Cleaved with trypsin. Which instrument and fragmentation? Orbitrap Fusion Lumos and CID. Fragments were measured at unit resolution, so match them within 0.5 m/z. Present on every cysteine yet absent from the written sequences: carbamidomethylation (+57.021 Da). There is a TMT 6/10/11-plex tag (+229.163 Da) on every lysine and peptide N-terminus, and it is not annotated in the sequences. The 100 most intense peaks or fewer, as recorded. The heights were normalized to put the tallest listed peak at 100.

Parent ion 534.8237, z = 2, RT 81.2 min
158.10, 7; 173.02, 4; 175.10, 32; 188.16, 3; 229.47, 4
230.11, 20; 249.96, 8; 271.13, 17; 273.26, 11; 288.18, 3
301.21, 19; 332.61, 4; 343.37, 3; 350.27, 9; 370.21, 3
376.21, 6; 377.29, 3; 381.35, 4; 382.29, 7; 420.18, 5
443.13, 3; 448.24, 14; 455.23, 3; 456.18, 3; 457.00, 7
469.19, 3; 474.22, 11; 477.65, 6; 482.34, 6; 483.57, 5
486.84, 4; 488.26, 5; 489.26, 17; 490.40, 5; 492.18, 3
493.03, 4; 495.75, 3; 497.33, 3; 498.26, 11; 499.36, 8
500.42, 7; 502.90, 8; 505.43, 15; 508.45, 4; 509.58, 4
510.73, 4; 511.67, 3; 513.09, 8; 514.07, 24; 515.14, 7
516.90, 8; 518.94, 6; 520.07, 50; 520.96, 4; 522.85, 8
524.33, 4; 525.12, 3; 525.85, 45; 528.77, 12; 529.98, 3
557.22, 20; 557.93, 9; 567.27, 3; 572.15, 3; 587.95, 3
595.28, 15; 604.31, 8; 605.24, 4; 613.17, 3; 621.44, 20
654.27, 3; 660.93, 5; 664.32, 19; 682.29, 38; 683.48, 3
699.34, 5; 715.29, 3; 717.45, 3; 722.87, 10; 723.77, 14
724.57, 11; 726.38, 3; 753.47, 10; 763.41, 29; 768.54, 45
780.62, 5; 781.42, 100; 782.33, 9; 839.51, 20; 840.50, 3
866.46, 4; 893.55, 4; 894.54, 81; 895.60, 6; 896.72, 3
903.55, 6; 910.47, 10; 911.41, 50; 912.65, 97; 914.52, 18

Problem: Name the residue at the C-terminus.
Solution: R (arginine).

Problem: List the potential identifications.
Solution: AFFSVLR
Match confidence: very high

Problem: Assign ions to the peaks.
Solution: 158.10 (y1-NH3) | 175.10 (y1) | 271.13 (y2-NH3) | 273.26 (a1) | 288.18 (y2) | 301.21 (b1) | 370.21 (y3-NH3) | 420.18 (a2) | 448.24 (b2) | 474.22 (y4) | 525.85 (parent-H2O++) | 567.27 (a3) | 595.28 (b3) | 604.31 (y5-NH3) | 605.24 (y5-NH3 isotope) | 621.44 (y5) | 664.32 (b4-H2O) | 682.29 (b4) | 683.48 (b4 isotope) | 753.47 (a5) | 763.41 (b5-H2O) | 768.54 (y6) | 781.42 (b5) | 782.33 (b5 isotope) | 894.54 (b6) | 895.60 (b6 isotope)

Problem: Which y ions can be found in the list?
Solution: y1, y2, y4, y5 and y6.

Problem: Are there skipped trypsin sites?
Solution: No site was missed.